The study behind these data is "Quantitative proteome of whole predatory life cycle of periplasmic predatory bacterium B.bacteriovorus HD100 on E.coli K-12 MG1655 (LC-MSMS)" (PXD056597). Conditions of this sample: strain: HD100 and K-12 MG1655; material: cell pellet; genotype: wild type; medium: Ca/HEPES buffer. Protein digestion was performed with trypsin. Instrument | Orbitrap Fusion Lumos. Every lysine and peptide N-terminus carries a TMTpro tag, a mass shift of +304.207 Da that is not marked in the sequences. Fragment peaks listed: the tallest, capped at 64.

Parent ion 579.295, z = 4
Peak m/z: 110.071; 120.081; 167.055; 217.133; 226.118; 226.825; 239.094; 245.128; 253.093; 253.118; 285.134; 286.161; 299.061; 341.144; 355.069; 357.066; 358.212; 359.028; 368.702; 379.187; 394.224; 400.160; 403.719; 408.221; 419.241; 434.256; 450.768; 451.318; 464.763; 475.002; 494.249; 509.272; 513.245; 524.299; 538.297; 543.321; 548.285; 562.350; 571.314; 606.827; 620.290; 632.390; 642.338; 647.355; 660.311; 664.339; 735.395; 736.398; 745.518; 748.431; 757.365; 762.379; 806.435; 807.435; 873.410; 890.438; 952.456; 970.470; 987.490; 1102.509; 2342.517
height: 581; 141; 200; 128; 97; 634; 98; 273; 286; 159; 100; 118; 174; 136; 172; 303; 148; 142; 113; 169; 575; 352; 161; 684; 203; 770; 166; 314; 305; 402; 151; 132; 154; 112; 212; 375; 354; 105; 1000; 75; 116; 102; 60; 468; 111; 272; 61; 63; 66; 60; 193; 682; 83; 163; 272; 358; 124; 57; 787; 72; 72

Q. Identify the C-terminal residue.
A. Arginine (R)

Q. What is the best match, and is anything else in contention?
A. {"EHPFIFHDPQDVELMR": "99%"}

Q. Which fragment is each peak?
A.
H immonium: 110.071
F immonium: 120.081
internal PF-CO: 217.133
internal PQ: 226.118
internal PF: 245.128
internal HD: 253.093
internal FH: 285.134
b2++: 286.161
internal DPQ: 341.144
internal PFI: 358.212
internal FHD: 400.160
b4++: 408.221
y3+: 419.241
b1+: 434.256
b5++: 464.763
y8++: 494.249
internal IFHD: 513.245
b6++: 538.297
a2+: 543.321
y4+: 548.285
b2+: 571.314
b7++: 606.827
y10++: 620.290
internal PFIFH: 642.338
y5+: 647.355
b8++: 664.339
internal PFIFHD: 757.365
y6+: 762.379
y7-NH3+: 873.410
y7+: 890.438
y8-NH3+: 970.470
y8+: 987.490
y9+: 1102.509

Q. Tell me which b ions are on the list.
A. b1, b2, b4, b5, b6, b7 and b8.

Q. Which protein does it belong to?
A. histidine kinase (Bd1571, Q6MMQ5), residues 525 to 540.